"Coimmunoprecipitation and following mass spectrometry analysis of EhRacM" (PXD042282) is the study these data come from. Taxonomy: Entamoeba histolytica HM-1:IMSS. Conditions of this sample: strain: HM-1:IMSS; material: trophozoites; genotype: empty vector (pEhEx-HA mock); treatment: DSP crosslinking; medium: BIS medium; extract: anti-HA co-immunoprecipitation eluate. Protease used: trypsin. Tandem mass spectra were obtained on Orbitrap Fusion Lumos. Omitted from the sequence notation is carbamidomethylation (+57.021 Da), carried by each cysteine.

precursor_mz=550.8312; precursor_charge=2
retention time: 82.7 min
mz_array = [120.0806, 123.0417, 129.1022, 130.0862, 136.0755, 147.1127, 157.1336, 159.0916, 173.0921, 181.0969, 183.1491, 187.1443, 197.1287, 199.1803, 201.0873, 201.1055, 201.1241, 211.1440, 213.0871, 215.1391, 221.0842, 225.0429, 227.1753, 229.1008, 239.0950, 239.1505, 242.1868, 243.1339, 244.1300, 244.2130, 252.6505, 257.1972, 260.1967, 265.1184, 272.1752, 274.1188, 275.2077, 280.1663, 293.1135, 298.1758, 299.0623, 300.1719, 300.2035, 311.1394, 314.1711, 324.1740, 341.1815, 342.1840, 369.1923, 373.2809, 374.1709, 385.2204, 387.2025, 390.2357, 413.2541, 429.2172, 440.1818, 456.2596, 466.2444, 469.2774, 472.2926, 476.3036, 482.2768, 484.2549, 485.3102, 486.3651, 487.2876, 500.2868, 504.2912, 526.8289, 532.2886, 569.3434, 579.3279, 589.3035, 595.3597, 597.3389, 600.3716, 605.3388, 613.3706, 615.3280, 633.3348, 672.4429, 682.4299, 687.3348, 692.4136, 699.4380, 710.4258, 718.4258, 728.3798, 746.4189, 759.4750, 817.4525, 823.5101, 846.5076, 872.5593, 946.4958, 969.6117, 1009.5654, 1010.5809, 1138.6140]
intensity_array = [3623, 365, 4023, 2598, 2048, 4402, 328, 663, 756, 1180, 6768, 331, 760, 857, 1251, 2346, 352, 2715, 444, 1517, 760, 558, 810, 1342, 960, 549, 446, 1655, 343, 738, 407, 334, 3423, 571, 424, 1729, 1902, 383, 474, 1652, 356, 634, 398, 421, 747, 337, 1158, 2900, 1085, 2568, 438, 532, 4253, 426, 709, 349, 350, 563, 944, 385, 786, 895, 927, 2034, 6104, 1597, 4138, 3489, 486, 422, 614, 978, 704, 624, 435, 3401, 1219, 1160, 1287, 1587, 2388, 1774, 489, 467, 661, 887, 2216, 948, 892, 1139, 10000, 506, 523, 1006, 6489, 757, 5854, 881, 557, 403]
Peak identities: y1-H2O 129.1022 | y1-NH3 130.0862 | y1 147.1127 | immonium W 159.0916 | a2 201.1055 | b2 229.1008 | y2-H2O 242.1868 | y2 260.1967 | PLS-H2O internal 280.1663 | PLS internal 298.1758 | b3-H2O 324.1740 | b3 342.1840 | LSW-H2O internal 369.1923 | y3 373.2809 | LSW internal 387.2025 | WII internal 413.2541 | b4 429.2172 | y8-H2O^2 476.3036 | PLSW internal 484.2549 | y8^2 485.3102 | y4 486.3651 | LSWI internal 500.2868 | PLSWI internal 597.3389 | y5 672.4429 | PLSWII internal 710.4258 | b6 728.3798 | y6 759.4750 | y7 872.5593 | y8 969.6117
Best match: MPLSWIILK
P(correct): 99%
Close rivals: none close
Calculated mass: 1099.6464 Da
Precursor error: +1.3 ppm
Backbone bonds with an ion: 8 of 8
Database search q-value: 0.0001
Protein match: MIB/HERC2 domain-containing protein (EHI_181140, C4M602)
Location: 72-80
Precursor neutral mass: 1099.648 Da
Stretches of unproven order: none